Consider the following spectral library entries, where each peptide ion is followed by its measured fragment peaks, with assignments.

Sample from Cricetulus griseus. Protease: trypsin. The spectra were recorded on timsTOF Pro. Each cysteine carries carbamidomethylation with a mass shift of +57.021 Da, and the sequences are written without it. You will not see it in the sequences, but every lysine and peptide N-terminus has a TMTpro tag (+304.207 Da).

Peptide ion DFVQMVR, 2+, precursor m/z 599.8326
> 120.080 / 60 immonium F
> 136.076 / 20
> 158.095 / 11 y1-NH3
> 160.055 / 11
> 167.083 / 14
> 175.116 / 18 y1
> 185.093 / 5
> 191.079 / 9
> 203.122 / 5
> 229.104 / 9
> 231.122 / 11
> 235.110 / 11
> 237.121 / 11
> 253.242 / 83
> 255.250 / 96
> 259.263 / 99
> 261.270 / 100
> 263.141 / 10
> 265.143 / 12
> 265.284 / 96
> 267.290 / 99
> 283.176 / 11
> 287.158 / 9
> 289.141 / 10
> 345.134 / 9
> 367.210 / 6
> 373.214 / 5
> 375.207 / 15
> 376.167 / 3
> 405.226 / 3 y3
> 412.197 / 3
> 420.241 / 5 b1
> 429.195 / 3
> 437.282 / 3
> 461.261 / 4
> 477.249 / 4
> 533.286 / 3 y4
> 539.314 / 3 a2
> 548.297 / 3
> 567.309 / 17 b2
> 609.346 / 5
> 619.337 / 3
> 632.353 / 4 y5
> 637.340 / 3
> 638.376 / 5 a3
> 666.375 / 13 b3
> 706.366 / 4
> 724.381 / 6
> 741.400 / 3
> 769.357 / 3
> 779.421 / 35 y6
> 783.482 / 3
> 794.435 / 13 b4
> 859.450 / 2
> 877.418 / 3
> 925.478 / 3 b5
> 969.499 / 3
> 1021.491 / 5
> 1025.524 / 4
> 1037.521 / 23
> 1040.531 / 10
> 1041.536 / 25
> 1043.543 / 36
> 1198.657 / 16 parent
Conf.: secure